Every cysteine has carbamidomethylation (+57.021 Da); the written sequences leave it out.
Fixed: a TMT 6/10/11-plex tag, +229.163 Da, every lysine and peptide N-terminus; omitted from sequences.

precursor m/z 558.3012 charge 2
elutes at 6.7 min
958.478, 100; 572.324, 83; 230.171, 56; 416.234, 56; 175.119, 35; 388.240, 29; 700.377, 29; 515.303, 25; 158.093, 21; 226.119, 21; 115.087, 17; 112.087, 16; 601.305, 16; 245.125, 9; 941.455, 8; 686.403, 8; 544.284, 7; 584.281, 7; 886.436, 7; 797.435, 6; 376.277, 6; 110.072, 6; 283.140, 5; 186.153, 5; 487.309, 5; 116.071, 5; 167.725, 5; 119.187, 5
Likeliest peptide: GEVGPQGSR
Chance of being right: 0.99
Chemical formula: C43[13C]4H79N14[15N]O16
Monoisotopic mass: 1114.5934 Da
Matched intensity: 71%
Bonds covered: 5 of 8
From protein: Chihuahua (col1a1a, Q6U1J5)
Residues: 337-345
Precursor neutral mass: 1114.588 Da
Order not shown by the fragments: G1-E2, P5-Q6, G7-S8
Peak labels:
m/z 175.119: y1
m/z 544.284: y5
m/z 601.305: y6
m/z 700.377: y7
m/z 416.234: b2
m/z 515.303: b3
m/z 572.324: b4
m/z 797.435: b6
m/z 158.093: y1-17
m/z 245.125: y2-17
m/z 584.281: y6-17
m/z 388.240: a2
m/z 487.309: a3
m/z 226.119: int. PQ
m/z 283.140: int. GPQ
m/z 112.087: immonium R-17
m/z 230.171: cleaved tag

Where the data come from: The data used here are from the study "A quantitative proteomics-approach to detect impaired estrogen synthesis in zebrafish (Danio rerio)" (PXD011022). Source organism: Danio rerio. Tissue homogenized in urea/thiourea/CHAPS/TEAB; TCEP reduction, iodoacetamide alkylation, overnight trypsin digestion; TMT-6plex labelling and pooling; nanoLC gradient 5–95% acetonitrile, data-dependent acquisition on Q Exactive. Sample details: material: testis; time: 21 days exposure. The peptides come from proteins digested with trypsin. Measurements were performed with Q Exactive as the instrument.